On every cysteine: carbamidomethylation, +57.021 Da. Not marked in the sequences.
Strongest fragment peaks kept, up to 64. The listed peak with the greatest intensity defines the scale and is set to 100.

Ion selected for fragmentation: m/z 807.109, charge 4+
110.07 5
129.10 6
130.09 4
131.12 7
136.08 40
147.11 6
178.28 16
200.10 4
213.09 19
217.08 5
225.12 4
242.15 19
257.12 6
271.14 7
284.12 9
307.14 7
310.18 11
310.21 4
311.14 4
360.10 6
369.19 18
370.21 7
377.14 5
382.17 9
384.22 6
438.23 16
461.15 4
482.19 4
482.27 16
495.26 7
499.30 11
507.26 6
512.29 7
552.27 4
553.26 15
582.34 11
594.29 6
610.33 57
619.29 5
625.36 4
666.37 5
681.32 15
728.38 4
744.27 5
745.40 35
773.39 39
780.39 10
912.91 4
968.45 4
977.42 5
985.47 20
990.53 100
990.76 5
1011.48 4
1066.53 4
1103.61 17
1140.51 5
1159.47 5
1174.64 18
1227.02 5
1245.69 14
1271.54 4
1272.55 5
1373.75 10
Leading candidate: RPDIQYPDATDEDITSHMESEELN[+0.9840]GAYK (confident, 98%)
Mods: deamidation on N24 | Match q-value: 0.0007 | Source protein: Osteopontin (SPP1, P10451) | Location: 176-203 | Taxon: Homo sapiens | Precursor neutral mass: 3224.407 Da | Order not fixed by the main ion series: R1-D3, P7-D8, A9-D11, D13-H17, E19-L23, G25-A26
What each peak is:
110.07 5 imm. H
129.10 6 y1-H2O
130.09 4 y1-NH3
131.12 7 ?
136.08 40 imm. Y
147.11 6 y1
178.28 16 ?
200.10 4 ?
213.09 19 ?
217.08 5 ?
225.12 4 ?
242.15 19 ?
257.12 6 ?
271.14 7 ?
284.12 9 internal PDA
307.14 7 ?
310.18 11 y2
310.21 4 ?
311.14 4 ?
360.10 6 internal DED
369.19 18 b3
370.21 7 ?
377.14 5 ?
382.17 9 ?
384.22 6 ?
438.23 16 y4
461.15 4 internal TDED
482.19 4 ?
482.27 16 b4
495.26 7 ?
499.30 11 ?
507.26 6 ?
512.29 7 ?
552.27 4 ?
553.26 15 y5
582.34 11 a5
594.29 6 ?
610.33 57 b5
619.29 5 ?
625.36 4 ?
666.37 5 ?
681.32 15 ?
728.38 4 ?
744.27 5 ?
745.40 35 a6
773.39 39 b6
780.39 10 ?
912.91 4 y16 2+
968.45 4 b8-NH3
977.42 5 y17 2+
985.47 20 b8
990.53 100 ?
990.76 5 ?
1011.48 4 ?
1066.53 4 ?
1103.61 17 ?
1140.51 5 y10
1159.47 5 ?
1174.64 18 ?
1227.02 5 y22 2+
1245.69 14 ?
1271.54 4 y11
1272.55 5 y11 13C
1373.75 10 ?

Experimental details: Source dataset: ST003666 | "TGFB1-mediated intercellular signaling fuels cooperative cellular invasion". Organism: Homo sapiens. Sample details: material: conditioned medium; strain: leader subpopulation. Peptides were produced with trypsin as the protease. Measured on Thermo Orbitrap Fusion Lumos Tribrid (HCD).